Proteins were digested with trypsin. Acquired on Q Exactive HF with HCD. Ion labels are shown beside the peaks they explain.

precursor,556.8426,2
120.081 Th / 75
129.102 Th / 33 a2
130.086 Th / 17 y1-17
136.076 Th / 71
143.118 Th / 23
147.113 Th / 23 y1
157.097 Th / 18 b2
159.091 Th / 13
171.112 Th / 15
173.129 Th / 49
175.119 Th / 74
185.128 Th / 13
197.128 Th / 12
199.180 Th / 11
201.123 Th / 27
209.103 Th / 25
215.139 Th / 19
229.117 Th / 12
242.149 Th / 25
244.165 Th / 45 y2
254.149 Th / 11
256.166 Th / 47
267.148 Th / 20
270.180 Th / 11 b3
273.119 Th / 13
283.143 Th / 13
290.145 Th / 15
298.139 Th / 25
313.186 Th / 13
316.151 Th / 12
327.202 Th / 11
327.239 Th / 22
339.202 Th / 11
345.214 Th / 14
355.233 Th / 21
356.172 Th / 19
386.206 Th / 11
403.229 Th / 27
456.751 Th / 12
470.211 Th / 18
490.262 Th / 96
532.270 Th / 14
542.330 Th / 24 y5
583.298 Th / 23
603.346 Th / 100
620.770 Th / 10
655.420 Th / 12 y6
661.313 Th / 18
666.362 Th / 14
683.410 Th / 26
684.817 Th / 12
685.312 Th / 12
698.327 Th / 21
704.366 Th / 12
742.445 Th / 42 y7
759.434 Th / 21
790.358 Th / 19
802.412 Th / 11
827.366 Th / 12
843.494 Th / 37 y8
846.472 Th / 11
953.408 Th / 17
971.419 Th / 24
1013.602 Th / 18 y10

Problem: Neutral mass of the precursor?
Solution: The m/z less the proton mass (1.00728), all multiplied by 2, is 1111.671 Da.

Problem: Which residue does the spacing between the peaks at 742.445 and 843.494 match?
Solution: With a residue mass of 101.048, threonine (T) matches the gap of 101.049.

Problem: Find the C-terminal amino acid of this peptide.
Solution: Lysine, written K.

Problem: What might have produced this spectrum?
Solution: VGLTSIANLPK
Certainty: 90%
Competing matches: none

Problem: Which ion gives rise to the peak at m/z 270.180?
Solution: m/z 270.180 is due to b3, that is, the first 3 residues (VGL), charge 1+.